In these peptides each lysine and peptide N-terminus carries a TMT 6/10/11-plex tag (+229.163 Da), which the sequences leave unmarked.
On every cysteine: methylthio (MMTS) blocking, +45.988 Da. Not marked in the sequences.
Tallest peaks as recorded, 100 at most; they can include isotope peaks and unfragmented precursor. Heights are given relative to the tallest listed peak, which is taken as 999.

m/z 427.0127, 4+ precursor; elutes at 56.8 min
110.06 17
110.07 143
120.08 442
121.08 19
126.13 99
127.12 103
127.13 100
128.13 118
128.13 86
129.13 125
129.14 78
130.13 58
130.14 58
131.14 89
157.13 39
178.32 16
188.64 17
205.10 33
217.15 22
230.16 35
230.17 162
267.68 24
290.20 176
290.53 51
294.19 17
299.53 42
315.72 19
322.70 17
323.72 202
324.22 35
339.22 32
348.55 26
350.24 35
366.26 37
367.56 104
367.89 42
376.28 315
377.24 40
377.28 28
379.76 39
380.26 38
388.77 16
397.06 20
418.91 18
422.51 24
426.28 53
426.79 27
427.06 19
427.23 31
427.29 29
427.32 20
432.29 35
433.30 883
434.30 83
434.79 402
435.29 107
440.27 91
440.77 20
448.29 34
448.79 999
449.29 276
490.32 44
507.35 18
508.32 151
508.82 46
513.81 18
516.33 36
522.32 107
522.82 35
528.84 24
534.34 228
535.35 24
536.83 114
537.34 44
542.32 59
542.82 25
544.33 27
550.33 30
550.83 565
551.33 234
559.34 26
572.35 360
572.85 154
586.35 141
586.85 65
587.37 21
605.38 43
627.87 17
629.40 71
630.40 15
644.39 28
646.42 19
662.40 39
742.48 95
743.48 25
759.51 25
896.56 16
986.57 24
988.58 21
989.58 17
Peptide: FIRIHFGATGK
Match confidence: confident
Other candidates: none close
PTMs: only the fixed ones | Matched intensity: 75% | Cleavages seen: 10 of 10 | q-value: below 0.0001 | Measured neutral mass: 1704.022 Da | Order not fixed by the main ion series: none
Fragment annotation: b(5)²⁺ 448.79; y(2) 433.30; b(7)²⁺ 550.83; imm. F 120.08; y(1) 376.28; b(5)²⁺+i 449.29; b(7)²⁺+i 551.33; y(3) 534.34; b(3)²⁺ 323.72; whole tag 230.17; imm. H 110.07; b(8)²⁺ 586.35; reporter ion 129.13; reporter ion 128.13; b(6)²⁺ 522.32; b(7)³⁺ 367.56; reporter ion 127.12; reporter ion 127.13; reporter ion 126.13; b(4)-NH3 742.48; b(5)-NH3²⁺ 440.27; reporter ion 131.14; reporter ion 128.13; y(2)+i 434.30; reporter ion 129.14; b(3)-NH3 629.40; b(8)²⁺+i 586.85; b(7)-NH3²⁺ 542.32; reporter ion 130.14; reporter ion 130.13; b(2) 490.32; y(4) 605.38; b(5)³⁺ 299.53; b(7)³⁺+i 367.89; b(1) 377.24; y(5) 662.40; b(4)²⁺ 380.26; y(3)-H2O 516.33; b(3)²⁺+i 324.22; b(6)²⁺+i 522.82; internal-FG 205.10; y(1)+i 377.28; y(5)-H2O 644.39; b(6)³⁺ 348.55; b(4) 759.51; b(4)-NH3+i 743.48; b(7)-NH3²⁺+i 542.82; y(3)+i 535.35; prec-H2O⁴⁺ 422.51; y(3)²⁺ 267.68; y(2)²⁺ 217.15; y(4)-H2O 587.37; b(5)-NH3²⁺+i 440.77; imm. F+i 121.08; b(3) 646.42; b(6)-NH3²⁺ 513.81; b(9)-H2O²⁺ 627.87; y(5)-H2O²⁺ 322.70; y(4)-H2O²⁺ 294.19; y(1)²⁺ 188.64; b(5) 896.56; b(3)-NH3+i 630.40

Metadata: Source organism: Mus musculus. The sample: strain: C57BL/6J; material: quadriceps muscle; extract: TiO2 phosphopeptide enrichment (acetyl-lysine flow-through); sex: female; mixed groups: young, aged, aged + Corylin, pooled reference. The digest was prepared with trypsin. MS/MS acquired on Orbitrap Fusion Lumos.